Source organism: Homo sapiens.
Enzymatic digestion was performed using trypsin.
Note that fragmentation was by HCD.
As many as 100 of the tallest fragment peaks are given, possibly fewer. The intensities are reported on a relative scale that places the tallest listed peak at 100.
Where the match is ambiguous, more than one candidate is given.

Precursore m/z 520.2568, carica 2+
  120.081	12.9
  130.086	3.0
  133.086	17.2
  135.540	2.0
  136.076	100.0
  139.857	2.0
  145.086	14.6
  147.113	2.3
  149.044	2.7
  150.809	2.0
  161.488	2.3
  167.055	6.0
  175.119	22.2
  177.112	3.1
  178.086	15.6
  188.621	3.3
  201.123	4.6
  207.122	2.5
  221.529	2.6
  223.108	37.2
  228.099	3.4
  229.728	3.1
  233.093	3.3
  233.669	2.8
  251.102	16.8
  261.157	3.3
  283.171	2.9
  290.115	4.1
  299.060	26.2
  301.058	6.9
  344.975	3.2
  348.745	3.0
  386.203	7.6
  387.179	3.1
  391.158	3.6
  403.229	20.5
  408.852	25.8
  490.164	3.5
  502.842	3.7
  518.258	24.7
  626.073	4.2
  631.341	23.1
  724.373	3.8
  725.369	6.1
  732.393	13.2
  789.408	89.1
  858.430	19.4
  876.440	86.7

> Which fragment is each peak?
| m/z | ion |
|---|---|
| 175.119 | y1+ +R |
| 403.229 | y3+ +LD |
| 518.258 | y4+ +N[+0.9840] |
| 631.341 | y5+ +L |
| 732.393 | y6+ +T |
| 789.408 | y7+ +G |
| 876.440 | y8+ +S |
| 251.102 | b2+ +YS |
| 386.203 | y3-NH3+ |
| 858.430 | y8-H2O+ |
| 233.093 | b2-H2O+ |
| 290.115 | b3-H2O+ |
| 391.158 | b4-H2O+ |
| 223.108 | a2+ |
| 136.076 | imm Y |

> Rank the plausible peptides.
YSGTLN[+0.9840]LDR
Posterior probability: 99%

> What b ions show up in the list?
b2.

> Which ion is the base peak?
m/z 136.076 is identified as imm Y, representing the immonium ion of tyrosine.

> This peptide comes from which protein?
Fatty acid synthase (FASN, P49327), residues 1996 to 2004.

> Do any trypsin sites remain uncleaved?
No missed sites.